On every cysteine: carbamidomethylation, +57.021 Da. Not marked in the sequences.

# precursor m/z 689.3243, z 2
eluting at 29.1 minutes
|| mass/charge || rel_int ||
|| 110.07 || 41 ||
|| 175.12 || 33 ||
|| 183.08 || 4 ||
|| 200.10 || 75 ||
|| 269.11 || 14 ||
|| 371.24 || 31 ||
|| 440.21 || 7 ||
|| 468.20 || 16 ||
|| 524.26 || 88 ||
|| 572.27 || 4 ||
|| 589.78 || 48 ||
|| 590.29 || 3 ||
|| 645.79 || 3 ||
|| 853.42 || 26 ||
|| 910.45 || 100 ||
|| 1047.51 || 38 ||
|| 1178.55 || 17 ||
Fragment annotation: 175.12 -> y1+ | 853.42 -> y8+ | 910.45 -> y9+ | 1047.51 -> y10+ | 524.26 -> y10++ | 1178.55 -> y11+ | 589.78 -> y11++ | 200.10 -> b2+ | 468.20 -> b4+ | 183.08 -> b2-NH3+ | 269.11 -> internal MH | 110.07 -> Imm-H
Best match: AQMHGGGHEQGLR [probable, 90%]
Modifications: none | Precursor error: -2.0 ppm | Intensity explained: 91% | Cleavages seen: 5 of 12 | Organism: Pseudomonas putida

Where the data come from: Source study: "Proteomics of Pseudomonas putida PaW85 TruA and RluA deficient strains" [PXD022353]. This one is from Pseudomonas putida KT2440. Experimental condition: strain: PaW85 (KT2440 isogenic); material: whole cells; genotype: truA deletion; medium: M9 glucose + casamino acids; time: mid-log phase. Proteins were cut into peptides with trypsin. Spectra from LTQ Orbitrap XL.